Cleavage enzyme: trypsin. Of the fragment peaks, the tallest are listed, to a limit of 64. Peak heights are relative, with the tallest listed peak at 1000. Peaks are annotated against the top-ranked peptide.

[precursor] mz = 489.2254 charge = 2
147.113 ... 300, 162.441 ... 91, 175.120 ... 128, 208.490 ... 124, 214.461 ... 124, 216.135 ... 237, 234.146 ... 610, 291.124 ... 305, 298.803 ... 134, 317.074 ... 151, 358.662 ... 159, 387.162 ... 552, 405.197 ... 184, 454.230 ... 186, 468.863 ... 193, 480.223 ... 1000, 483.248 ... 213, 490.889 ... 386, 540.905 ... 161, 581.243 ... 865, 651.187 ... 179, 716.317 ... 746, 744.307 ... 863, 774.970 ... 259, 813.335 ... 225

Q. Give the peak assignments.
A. 147.113 y(1), 234.146 y(2), 454.230 y(4), 387.162 b(3), 581.243 b(5), 291.124 b(5)(2+), 744.307 b(6), 216.135 y(2)-H2O, 813.335 b(7)-H2O, 716.317 a(6), 480.223 p-H2O(2+)

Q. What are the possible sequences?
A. DRDHGYSK (95%)

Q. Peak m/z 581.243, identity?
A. m/z 581.243 is identified as b(5), representing the first 5 residues (DRDHG), charge 1+.